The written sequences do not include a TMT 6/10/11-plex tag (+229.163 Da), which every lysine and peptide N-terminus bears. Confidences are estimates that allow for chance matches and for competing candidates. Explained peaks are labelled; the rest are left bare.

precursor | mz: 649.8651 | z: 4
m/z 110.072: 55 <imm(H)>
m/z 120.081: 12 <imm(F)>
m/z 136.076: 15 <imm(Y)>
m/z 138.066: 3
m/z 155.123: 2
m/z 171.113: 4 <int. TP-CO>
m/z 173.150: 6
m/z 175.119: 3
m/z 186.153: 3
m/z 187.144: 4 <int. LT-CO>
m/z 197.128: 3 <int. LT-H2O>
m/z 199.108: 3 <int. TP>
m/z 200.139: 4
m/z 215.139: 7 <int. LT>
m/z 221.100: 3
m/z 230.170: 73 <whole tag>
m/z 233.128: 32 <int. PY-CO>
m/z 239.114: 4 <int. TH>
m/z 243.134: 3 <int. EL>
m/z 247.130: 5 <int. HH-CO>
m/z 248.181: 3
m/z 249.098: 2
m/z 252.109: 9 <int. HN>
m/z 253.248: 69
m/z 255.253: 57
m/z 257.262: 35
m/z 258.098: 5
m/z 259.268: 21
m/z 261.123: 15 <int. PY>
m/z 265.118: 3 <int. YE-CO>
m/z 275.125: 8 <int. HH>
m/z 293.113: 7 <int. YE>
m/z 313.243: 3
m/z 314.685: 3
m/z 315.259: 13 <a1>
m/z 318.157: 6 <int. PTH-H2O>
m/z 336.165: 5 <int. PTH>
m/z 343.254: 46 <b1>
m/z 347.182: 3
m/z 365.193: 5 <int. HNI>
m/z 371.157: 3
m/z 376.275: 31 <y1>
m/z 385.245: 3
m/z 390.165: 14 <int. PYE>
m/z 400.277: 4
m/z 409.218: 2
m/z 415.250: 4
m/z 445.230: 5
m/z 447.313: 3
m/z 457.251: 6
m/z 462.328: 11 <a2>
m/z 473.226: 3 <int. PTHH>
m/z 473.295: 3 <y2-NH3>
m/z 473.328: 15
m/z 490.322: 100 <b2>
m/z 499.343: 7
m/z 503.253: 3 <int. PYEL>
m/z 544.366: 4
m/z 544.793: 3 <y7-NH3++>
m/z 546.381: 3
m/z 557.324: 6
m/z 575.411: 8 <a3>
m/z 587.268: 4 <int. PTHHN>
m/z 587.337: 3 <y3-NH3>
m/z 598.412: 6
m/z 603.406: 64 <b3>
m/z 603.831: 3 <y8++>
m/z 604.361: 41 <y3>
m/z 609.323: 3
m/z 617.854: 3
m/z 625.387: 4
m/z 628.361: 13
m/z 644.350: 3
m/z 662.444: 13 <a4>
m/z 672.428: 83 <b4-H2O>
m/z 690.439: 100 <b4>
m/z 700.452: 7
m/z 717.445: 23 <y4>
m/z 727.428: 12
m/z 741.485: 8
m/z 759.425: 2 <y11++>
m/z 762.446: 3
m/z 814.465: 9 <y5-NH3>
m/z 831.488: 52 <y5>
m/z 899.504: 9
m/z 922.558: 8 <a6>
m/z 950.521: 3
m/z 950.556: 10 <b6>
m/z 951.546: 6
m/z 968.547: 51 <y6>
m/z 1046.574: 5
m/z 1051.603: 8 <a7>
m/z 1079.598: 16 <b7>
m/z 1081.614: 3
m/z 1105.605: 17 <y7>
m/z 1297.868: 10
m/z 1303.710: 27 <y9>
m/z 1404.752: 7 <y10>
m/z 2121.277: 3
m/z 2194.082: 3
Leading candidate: LFLSPYELTPTHHNINNK
Est. probability: 0.99
Could also be: none close
Modifications: only the fixed ones; Calculated monoisotopic mass: 2595.4215 Da; Mass error: +3.8 ppm; Protein match: Vacuolar protein sorting-associated protein 26A (KIW84_045968, A0A9D5ASI5); Residues: 250-267; Taxon: Pisum sativum; Precursor neutral mass: 2595.431 Da; Stretches of unproven order: P5-Y6

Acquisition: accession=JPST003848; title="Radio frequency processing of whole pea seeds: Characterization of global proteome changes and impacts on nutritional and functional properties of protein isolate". Organism of origin: Lathyrus oleraceus subsp. oleraceus. Experimental condition: material: seed protein isolate. Digestion of the proteins employed trypsin. What were the spectra measured on? Q Exactive.